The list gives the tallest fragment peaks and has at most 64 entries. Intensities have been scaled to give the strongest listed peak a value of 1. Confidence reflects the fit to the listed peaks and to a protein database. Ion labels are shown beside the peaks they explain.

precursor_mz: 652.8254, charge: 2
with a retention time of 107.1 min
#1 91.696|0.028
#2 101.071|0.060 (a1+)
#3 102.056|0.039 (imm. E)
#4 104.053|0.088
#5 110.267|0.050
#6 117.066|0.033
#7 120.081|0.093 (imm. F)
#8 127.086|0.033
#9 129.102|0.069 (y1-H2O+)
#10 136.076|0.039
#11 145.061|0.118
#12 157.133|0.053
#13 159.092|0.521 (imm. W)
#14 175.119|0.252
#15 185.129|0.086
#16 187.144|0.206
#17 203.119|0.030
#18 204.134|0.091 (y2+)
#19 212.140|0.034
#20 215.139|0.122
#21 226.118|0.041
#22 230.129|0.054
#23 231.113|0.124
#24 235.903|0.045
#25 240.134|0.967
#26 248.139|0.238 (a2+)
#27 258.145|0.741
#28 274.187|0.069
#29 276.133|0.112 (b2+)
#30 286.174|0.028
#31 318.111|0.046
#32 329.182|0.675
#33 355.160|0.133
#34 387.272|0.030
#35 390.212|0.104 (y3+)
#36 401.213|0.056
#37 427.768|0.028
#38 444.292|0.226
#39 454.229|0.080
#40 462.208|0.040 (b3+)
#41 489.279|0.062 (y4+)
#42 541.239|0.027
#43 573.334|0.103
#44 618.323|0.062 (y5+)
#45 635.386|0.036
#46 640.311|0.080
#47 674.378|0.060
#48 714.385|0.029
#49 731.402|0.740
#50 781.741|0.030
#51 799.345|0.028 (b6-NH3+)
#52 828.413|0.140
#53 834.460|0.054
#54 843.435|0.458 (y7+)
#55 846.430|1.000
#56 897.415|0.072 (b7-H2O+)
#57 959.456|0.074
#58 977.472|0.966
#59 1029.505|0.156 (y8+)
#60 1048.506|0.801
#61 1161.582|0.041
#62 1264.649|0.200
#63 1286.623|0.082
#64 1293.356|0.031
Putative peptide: QFWPQEVWGK - 99%
Calculated monoisotopic mass: 1303.6350 Da | Precursor mass error: +1.0 ppm | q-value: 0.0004 | Protein's organism: Rattus norvegicus

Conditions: Sample source (organism): Rattus norvegicus. The protein sample was treated with trypsin for digestion. The mass spectrometer was Q Exactive.